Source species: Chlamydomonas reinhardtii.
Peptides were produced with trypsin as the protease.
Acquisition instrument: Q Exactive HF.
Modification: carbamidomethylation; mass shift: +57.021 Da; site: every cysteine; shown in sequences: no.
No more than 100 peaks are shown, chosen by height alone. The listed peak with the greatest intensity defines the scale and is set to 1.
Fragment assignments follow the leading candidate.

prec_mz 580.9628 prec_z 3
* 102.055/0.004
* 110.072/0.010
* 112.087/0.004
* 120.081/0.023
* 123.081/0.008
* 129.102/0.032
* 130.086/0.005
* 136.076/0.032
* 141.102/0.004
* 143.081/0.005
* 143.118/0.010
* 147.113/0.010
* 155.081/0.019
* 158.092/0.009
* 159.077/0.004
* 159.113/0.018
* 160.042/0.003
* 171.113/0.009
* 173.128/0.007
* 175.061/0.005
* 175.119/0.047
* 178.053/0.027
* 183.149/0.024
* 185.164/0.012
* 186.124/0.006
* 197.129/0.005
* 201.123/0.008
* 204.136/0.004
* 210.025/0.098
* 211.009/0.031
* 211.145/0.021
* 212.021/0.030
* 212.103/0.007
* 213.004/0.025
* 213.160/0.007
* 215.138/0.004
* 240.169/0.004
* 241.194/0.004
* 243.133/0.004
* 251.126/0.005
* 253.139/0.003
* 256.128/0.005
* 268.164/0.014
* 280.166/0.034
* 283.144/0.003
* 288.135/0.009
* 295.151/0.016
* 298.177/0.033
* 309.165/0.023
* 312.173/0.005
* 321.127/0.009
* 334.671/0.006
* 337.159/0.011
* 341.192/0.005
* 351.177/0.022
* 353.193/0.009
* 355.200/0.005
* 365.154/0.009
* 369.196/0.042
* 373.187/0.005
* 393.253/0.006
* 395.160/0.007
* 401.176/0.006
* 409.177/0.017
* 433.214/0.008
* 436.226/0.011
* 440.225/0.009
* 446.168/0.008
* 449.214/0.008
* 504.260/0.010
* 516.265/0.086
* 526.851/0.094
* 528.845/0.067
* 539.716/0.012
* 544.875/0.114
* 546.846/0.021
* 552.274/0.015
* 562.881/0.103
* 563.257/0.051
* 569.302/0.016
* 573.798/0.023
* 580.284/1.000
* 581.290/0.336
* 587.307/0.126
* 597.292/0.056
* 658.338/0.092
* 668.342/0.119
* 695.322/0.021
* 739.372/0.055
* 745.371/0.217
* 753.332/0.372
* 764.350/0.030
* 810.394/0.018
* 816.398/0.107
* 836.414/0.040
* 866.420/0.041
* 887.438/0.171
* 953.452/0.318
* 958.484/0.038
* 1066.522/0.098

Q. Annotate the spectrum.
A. imm. H at 110.072, imm. R-NH3 at 112.087, imm. F at 120.081, y1-NH3 at 158.092, a2 at 159.113, y1 at 175.119, internal-PGI at 268.164, y2-NH3 at 295.151, y2 at 312.173, y3 at 369.196, y7^2 at 373.187, y4 at 516.265, y5 at 587.307, y6 at 658.338, y7 at 745.371, y8 at 816.398, b11-H2O at 836.414, y9 at 887.438, y10 at 958.484

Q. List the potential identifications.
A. SVPGISGGGAAAASAAFGHR [99%]